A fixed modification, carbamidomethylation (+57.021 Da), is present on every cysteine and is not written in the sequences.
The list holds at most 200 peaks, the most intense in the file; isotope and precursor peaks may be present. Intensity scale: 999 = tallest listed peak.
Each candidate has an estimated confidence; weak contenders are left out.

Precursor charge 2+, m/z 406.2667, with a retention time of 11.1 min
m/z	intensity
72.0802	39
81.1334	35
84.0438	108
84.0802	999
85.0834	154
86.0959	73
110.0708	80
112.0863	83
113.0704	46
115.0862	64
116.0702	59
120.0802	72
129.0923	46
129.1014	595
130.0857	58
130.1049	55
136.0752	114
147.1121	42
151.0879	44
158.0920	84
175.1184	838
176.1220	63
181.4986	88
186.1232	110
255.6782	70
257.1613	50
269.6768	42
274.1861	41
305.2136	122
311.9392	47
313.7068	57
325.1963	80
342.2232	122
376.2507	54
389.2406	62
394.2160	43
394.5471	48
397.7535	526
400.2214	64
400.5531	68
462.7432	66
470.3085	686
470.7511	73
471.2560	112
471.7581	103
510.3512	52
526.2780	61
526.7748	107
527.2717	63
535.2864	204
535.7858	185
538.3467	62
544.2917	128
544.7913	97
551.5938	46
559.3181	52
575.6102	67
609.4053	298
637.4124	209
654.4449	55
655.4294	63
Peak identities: 175.1184 (y1) | 274.1861 (y2) | 470.3085 (y4) | 313.7068 (y5(2+)) | 186.1232 (b2) | 342.2232 (b3) | 538.3467 (b5) | 269.6768 (b5(2+)) | 637.4124 (b6) | 158.0920 (y1-NH3) | 257.1613 (y2-NH3) | 325.1963 (b3-NH3) | 510.3512 (a5) | 397.7535 (prec-NH3(2+)) | 72.0802 (immonium V) | 84.0802 (immonium K-NH3) | 112.0863 (immonium R-NH3) | 85.0834 (immonium K-NH3 13C) | 176.1220 (y1 13C)
First choice: GKRPVVR [strong, 85%]
Modifications: none | Elemental formula: C35H66N14O8 | Calculated mass: 810.5188 Da | Precursor error: +0.1 ppm | Intensity explained: 52% | Bond coverage: 4 of 6 | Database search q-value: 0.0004 | Order not fixed by the main ion series: G1-K2, P4-V5

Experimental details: The sample was obtained from Lathyrus oleraceus. Recorded for this sample: material: chloroplast membrane fraction; extract: sucrose gradient membrane fraction, in-gel tryptic digest. The peptides come from proteins digested with trypsin. The measurements were made on Orbitrap Eclipse.